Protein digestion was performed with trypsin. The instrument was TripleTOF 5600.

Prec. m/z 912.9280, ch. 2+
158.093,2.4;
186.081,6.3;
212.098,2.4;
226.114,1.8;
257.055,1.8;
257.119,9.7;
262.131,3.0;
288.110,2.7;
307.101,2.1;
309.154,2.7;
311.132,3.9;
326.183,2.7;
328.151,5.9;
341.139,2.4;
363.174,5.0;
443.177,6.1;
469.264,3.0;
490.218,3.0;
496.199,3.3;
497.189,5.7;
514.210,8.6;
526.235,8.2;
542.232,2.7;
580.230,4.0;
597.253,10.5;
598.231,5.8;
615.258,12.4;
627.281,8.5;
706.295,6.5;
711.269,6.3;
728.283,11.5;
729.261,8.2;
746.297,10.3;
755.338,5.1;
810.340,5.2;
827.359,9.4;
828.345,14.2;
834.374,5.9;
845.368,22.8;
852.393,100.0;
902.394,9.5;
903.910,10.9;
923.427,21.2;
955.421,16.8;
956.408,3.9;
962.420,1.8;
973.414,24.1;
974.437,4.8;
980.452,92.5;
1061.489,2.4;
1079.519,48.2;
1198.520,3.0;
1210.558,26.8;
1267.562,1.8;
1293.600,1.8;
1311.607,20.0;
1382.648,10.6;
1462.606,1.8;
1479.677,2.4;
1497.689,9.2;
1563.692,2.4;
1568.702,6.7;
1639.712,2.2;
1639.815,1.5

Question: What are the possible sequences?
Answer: NAAADATMVGAPGATYTDK [almost certain]

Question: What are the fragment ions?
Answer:
- a2, 158.093
- b2, 186.081
- int(GAP), 226.114
- b3, 257.119
- y2, 262.131
- b4-NH3, 311.132
- b4, 328.151
- b5, 443.177
- b6-H2O, 496.199
- b6-NH3, 497.189
- b6, 514.210
- y4, 526.235
- b7-H2O, 597.253
- b7-NH3, 598.231
- b7, 615.258
- y5, 627.281
- b8-H2O, 728.283
- b8, 746.297
- y7, 755.338
- b9-H2O, 827.359
- b9-NH3, 828.345
- y8-H2O, 834.374
- b9, 845.368
- y8, 852.393
- b10, 902.394
- precursor-H2O(2+), 903.910
- y9, 923.427
- b11-H2O, 955.421
- b11-NH3, 956.408
- b11, 973.414
- y10, 980.452
- y11, 1079.519
- b14, 1198.520
- y12, 1210.558
- y13-H2O, 1293.600
- y13, 1311.607
- y14, 1382.648
- y15-H2O, 1479.677
- y15, 1497.689
- b17, 1563.692
- y16, 1568.702

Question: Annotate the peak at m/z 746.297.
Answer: Peak m/z 746.297 -> b8: the first 8 residues (NAAADATM), charge 1+.

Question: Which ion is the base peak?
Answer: Identity of m/z 852.393: y8 - the last 8 residues (PGATYTDK), charge 1+.

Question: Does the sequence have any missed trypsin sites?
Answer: None.

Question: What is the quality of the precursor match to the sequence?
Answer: m/z calculated: 912.9253. Resulting error: +3.0 ppm.